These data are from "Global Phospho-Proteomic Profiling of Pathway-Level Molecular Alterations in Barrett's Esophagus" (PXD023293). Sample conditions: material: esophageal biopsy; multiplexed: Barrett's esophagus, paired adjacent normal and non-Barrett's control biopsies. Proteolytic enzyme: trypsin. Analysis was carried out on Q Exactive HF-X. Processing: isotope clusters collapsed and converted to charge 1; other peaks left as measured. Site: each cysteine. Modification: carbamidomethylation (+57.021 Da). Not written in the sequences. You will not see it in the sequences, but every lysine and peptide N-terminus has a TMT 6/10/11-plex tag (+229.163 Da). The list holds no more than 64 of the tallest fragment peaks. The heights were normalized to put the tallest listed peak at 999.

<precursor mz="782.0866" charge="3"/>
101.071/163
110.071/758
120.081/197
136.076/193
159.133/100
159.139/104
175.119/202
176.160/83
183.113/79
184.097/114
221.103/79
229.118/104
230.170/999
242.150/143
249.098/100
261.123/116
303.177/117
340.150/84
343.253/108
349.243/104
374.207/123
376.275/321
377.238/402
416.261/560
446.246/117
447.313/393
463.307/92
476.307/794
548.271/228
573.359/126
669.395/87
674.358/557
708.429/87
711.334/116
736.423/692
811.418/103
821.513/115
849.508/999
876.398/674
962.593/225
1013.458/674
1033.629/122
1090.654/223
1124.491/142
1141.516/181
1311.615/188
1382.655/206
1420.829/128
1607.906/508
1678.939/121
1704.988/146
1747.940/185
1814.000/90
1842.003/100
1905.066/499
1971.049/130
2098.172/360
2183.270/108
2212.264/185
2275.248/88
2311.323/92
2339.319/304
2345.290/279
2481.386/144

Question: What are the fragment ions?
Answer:
* 175.119 = y1+ +R
* 303.177 = y3+ +GA
* 416.261 = y4+ +I
* 876.398 = y8+
* 1013.458 = y9+ +H
* 1141.516 = y10+ +Q
* 1311.615 = y12+ +GI
* 1382.655 = y13+ +A
* 377.238 = b1+ +F
* 476.307 = b2+ +V
* 573.359 = b3+ +P
* 736.423 = b4+ +Y
* 849.508 = b5+ +L
* 962.593 = b6+ +I
* 1033.629 = b7+ +A
* 1090.654 = b8+ +G
* 1124.491 = y10-NH3+
* 349.243 = a1+
* 708.429 = a4+
* 821.513 = a5+
* 229.118 = int(DI)
* 242.150 = int(IQ)
* 261.123 = int(PY)
* 374.207 = int(PYL)
* 101.071 = Imm-Q
* 110.071 = Imm-H
* 120.081 = Imm-F
* 136.076 = Imm-Y
* 230.170 = intact tag

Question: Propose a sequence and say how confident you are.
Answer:
1. FVPYLIAGIQHGCQDIGAR (firm)

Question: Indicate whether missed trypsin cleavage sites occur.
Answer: No missed cleavages.

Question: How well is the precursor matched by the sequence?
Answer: Calculated m/z 782.0860 implies an error of +0.8 ppm.